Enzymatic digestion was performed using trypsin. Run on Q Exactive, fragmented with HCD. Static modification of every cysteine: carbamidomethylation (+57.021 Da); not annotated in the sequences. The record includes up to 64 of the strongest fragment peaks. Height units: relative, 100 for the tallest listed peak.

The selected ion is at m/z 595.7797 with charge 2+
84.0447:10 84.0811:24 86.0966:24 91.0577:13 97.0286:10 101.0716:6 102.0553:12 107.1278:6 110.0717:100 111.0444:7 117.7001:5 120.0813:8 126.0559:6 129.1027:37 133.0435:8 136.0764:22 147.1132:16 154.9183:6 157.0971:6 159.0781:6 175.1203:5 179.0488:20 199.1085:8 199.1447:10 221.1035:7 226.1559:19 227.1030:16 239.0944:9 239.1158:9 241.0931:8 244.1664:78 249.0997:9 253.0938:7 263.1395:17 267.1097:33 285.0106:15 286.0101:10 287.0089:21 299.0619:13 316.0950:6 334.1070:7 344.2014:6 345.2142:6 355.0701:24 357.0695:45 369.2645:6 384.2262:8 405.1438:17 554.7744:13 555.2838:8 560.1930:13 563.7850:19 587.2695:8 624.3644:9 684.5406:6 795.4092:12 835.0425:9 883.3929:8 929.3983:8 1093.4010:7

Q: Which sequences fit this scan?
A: HEEFM[Oxidation]VGTPK (99%)

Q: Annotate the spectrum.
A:
imm(H)	110.0717
y2+	244.1664
y1-H2O+	129.1027
b2+	267.1097
imm(K-NH3)	84.0811
y2-H2O+	226.1559
precursor-CH4SO++	563.7850
y1+	147.1132
y7+	795.4092
imm(E)	102.0553
imm(E-H2O)	84.0447
a2+	239.1158
b2-H2O+	249.0997
b8-CH4SO+	883.3929
precursor-NH3++	587.2695
imm(F)	120.0813
y4-H2O+	384.2262
y3+	345.2142

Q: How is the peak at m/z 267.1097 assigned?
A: At m/z 267.1097 the ion is b2+, which denotes the first 2 residues (HE), charge 1+.

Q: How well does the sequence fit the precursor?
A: Compared with the calculated m/z (595.7792), the error amounts to +0.9 ppm.